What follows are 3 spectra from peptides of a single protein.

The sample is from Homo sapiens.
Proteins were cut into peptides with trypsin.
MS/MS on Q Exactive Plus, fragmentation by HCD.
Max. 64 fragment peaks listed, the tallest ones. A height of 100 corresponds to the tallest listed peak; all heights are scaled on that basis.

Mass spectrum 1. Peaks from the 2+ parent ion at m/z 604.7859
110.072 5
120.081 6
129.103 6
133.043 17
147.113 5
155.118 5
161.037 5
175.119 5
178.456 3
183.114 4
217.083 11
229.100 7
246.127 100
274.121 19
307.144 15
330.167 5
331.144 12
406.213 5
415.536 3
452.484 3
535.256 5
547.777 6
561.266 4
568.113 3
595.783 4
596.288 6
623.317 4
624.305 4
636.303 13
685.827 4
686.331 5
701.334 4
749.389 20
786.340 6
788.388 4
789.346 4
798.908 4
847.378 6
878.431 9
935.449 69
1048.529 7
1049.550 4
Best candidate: C[Carbamidomethyl]LGELTEVC[Carbamidomethyl]K
Reliability: firm, 99%
Assigned peaks:
147.113	y1 +K
307.144	y2 +C[Carbamidomethyl]
406.213	y3 +V
535.256	y4 +E
636.303	y5 +T
749.389	y6 +L
878.431	y7 +E
935.449	y8 +G
1048.529	y9 +L
274.121	b2 +C[Carbamidomethyl]L
331.144	b3 +G
129.103	y1-H2O
133.043	a1
246.127	a2
595.783	prec-H2O 2+
330.167	int. TEV

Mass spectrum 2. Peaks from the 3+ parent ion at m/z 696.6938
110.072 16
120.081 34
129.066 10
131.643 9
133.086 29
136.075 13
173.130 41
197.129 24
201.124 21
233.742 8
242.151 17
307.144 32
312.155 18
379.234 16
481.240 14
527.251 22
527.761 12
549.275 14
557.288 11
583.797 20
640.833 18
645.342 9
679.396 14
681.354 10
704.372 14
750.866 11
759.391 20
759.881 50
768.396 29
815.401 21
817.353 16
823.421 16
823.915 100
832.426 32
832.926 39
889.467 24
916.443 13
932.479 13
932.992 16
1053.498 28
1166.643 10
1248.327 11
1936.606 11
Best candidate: [Gln->pyro-Glu]-QISLQQQLIHVMEHIC[Carbamidomethyl]K
Reliability: firm, 99%
Assigned peaks:
307.144	y2 +C[Carbamidomethyl]K
557.288	y4 +HI
916.443	y7 +VME
1053.498	y8 +H
527.251	y8 2+
583.797	y9 2+ +I
704.372	y11 2+ +QL
768.396	y12 2+ +Q
832.426	y13 2+ +Q
932.479	y15 2+ +SL
312.155	b3 +[Gln->pyro-Glu]-QIS
681.354	b6 +LQQ
759.391	y12-H2O 2+
759.881	y12-NH3 2+
823.421	y13-H2O 2+
823.915	y13-NH3 2+
197.129	a2
173.130	int. IS-CO
201.124	int. IS
242.151	int. LQ
110.072	H immonium
832.926	y13 2+ isotope

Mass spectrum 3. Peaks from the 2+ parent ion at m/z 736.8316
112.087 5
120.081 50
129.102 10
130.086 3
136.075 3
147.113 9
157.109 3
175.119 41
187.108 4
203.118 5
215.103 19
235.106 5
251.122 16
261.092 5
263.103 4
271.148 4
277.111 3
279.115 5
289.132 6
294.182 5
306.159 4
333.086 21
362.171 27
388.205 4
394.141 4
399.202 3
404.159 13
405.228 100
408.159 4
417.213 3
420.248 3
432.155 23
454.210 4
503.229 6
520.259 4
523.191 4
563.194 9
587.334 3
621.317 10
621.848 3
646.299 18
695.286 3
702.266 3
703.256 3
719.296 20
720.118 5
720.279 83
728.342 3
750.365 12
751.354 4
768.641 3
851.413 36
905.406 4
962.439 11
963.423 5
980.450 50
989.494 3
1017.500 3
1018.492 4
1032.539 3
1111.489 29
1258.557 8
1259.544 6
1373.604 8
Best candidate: VDFMETENSSSVK
Reliability: firm, 99%
Assigned peaks:
147.113	y1 +K
420.248	y4 +SSV
621.317	y6 +NS
750.365	y7 +E
851.413	y8 +T
980.450	y9 +E
1111.489	y10 +M
1258.557	y11 +F
1373.604	y12 +D
215.103	b2 +VD
362.171	b3 +F
129.102	y1-H2O
130.086	y1-NH3
962.439	y9-H2O
963.423	y9-NH3
187.108	a2
394.141	int. DFM
408.159	int. FME
120.081	F immonium

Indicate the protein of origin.
RecQ-like DNA helicase BLM (BLM, P54132).

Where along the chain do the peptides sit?
QISLQQQLIHVMEHICK (365-381), VDFMETENSSSVK (1187-1199), CLGELTEVCK (1218-1227).

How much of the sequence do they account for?
Residues covered: 40; residues in the protein: 1417; coverage: 3%.